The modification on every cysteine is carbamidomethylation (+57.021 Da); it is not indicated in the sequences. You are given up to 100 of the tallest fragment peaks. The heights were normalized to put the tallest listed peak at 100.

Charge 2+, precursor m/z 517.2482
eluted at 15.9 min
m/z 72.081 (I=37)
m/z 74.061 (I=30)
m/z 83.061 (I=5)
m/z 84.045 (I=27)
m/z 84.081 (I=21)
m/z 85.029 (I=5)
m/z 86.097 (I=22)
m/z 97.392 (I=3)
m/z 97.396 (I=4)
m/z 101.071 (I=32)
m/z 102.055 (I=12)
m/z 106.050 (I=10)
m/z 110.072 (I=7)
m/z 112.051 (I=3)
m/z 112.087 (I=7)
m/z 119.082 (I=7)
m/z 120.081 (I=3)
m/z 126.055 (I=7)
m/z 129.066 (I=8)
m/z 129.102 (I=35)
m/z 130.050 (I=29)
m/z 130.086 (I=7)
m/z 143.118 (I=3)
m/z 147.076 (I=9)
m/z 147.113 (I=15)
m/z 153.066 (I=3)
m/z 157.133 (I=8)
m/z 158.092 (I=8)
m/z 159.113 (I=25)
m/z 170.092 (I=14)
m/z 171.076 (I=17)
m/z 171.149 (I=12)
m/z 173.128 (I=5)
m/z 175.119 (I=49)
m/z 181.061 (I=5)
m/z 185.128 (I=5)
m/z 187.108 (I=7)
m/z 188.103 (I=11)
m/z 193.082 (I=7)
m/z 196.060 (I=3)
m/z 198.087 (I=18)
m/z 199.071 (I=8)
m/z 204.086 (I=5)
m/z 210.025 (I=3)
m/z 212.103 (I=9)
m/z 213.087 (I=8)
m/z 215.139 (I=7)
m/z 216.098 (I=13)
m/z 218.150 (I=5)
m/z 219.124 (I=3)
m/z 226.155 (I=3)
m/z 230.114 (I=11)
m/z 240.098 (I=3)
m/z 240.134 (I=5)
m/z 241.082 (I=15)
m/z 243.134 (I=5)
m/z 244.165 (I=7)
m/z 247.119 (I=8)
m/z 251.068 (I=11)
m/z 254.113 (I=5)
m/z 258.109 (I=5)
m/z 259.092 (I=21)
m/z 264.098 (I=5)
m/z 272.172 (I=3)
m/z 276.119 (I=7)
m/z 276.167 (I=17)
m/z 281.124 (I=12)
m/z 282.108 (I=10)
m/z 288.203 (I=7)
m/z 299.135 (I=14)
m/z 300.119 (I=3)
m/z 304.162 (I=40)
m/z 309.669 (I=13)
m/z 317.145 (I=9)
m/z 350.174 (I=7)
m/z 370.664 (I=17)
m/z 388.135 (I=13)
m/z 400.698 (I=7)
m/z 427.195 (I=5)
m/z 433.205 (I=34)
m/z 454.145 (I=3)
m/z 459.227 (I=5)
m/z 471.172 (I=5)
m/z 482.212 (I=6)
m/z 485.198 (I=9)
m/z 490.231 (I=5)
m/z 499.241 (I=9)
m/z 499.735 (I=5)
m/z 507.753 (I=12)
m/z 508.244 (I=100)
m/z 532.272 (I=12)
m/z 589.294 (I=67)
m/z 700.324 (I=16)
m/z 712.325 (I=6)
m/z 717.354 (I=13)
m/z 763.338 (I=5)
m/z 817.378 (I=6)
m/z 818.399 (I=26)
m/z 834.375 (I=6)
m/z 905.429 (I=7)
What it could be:
1. QSTQGVEER (very high)
Mods: none
Elemental formula: C40H68N14O18
Calculated monoisotopic mass: 1032.4836 Da
Error: -1.7 ppm
Cleavages seen: 8 of 8
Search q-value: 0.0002
Organism: Porites lobata
Neutral mass: 1032.482 Da
Assignments: prec-H2O²⁺ (508.24) | y5 (589.29) | y1 (175.12) | y2 (304.16) | imm. V (72.08) | y3 (433.21) | a1 (101.07) | imm. T (74.06) | imm. E-H2O (84.05) | y7 (818.40) | int. EE (259.09) | b2-H2O (198.09) | y6-NH3 (700.32) | int. EE-H2O (241.08) | b3-H2O (299.14) | b2 (216.10) | y6 (717.35) | y4 (532.27) | imm. E (102.06) | int. TQ (230.11) | a2 (188.10) | int. TQ-H2O (212.10) | b3 (317.15) | b5-NH3 (485.20) | b2-NH3 (199.07) | y1-NH3 (158.09) | y8 (905.43) | imm. R-NH3 (112.09) | y6-H2O²⁺ (350.17) | y7-H2O²⁺ (400.70) | b7-H2O (712.33) | b4-H2O (427.20) | b3-NH3 (300.12)

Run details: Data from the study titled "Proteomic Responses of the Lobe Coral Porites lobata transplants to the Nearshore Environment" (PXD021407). The biological material was derived from Porites lobata. Sample details: material: coral fragment; extract: host S9 post-mitochondrial protein fraction, tryptic digest. Digestion: trypsin. The measurements used Q Exactive as the mass spectrometer and HCD for fragmentation.